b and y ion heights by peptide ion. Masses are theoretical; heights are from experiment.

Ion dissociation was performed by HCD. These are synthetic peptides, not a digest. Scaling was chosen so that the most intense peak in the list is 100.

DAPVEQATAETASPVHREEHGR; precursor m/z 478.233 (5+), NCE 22
175.119	6	y1
187.071	10	b2
284.124	4	b3
372.860	31	y9 3+
392.196	3	y6 2+
401.871	18	y10 3+
425.550	15	y11 3+
459.232	73	y12 3+
460.726	13	y7 2+
502.247	94	y13 3+
525.926	100	y14 3+
558.786	88	y9 2+
559.608	74	y15 3+
583.287	58	y16 3+
602.302	70	y10 2+
637.821	58	y11 2+
640.294	47	b6
688.345	78	y12 2+
711.331	23	b7
752.866	42	y13 2+
788.385	13	y14 2+
883.416	4	b9

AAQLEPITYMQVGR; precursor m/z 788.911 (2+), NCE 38
136.074	2	imm Y
143.081	14	b2
175.119	8	y1
232.140	5	y2
271.140	39	b3
331.209	4	y3
384.224	7	b4
459.267	4	y4
513.267	2	b5
590.308	6	y5
753.371	8	y6
854.419	13	y7
967.503	5	y8
1064.556	100	y9
1193.598	18	y10
1306.682	9	y11

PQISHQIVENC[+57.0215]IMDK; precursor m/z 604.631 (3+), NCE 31
147.113	13	y1
226.119	23	b2
262.140	17	y2
282.150	8	b5 2+
339.203	4	b3
346.180	100	b6 2+
393.180	18	y3
402.722	34	b7 2+
452.256	8	b8 2+
506.264	5	y4
516.777	3	b9 2+
563.294	23	b5
573.799	3	b10 2+
653.814	13	b11 2+
666.295	8	y5
691.352	14	b6
693.829	7	y11 2+
737.345	7	y12 2+
780.338	21	y6
793.887	18	y13 2+
804.436	9	b7
857.916	4	y14 2+
903.505	3	b8
909.380	37	y7
1008.449	50	y8
1121.533	21	y9

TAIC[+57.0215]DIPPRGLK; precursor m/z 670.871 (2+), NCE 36
147.113	6	y1
173.092	27	b2
286.176	8	b3
473.319	5	y4
528.287	6	y9 2+
561.234	7	b5
570.372	10	y5
667.425	100	y6
780.509	39	y7
895.536	19	y8
1055.567	33	y9
1168.651	5	y10

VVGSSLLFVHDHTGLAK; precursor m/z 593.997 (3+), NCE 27
147.113	8	y1
199.144	19	b2
218.150	3	y2
256.166	2	b3
388.255	2	y4
619.338	5	y11 2+
626.362	3	y6
675.880	4	y12 2+
719.396	6	y13 2+
741.389	4	y7
762.912	6	y14 2+
791.423	100	y15 2+
840.957	17	y16 2+
878.448	9	y8
977.516	5	y9
1124.585	8	y10

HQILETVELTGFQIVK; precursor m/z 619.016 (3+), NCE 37
147.113	48	y1
246.181	35	y2
246.650	4	b4 2+
266.125	100	b2
311.171	4	b5 2+
317.700	1	y5 2+
359.265	30	y3
361.695	14	b6 2+
379.209	82	b3
396.734	4	y7 2+
411.229	4	b7 2+
475.751	3	b8 2+
487.324	21	y4
492.293	69	b4
582.817	4	b10 2+
611.327	3	b11 2+
621.336	82	b5
634.392	26	y5
691.414	95	y6
722.383	82	b6
792.461	92	y7
805.433	4	b14 2+
821.452	35	b7
905.545	33	y8
950.494	65	b8
1034.588	25	y9
1063.578	4	b9
1133.656	2	y10
1221.647	2	b11

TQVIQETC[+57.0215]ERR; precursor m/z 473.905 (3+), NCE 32
166.114	2	y2 2+
175.119	9	y1
230.114	34	b2
230.635	1	y3 2+
310.650	1	y4 2+
329.182	4	b3
331.220	7	y2
361.174	7	y5 2+
425.695	6	y6 2+
442.266	1	b4
460.263	1	y3
489.725	24	y7 2+
546.267	55	y8 2+
595.801	100	y9 2+
659.830	9	y10 2+
721.341	1	y5
850.384	1	y6
978.442	1	y7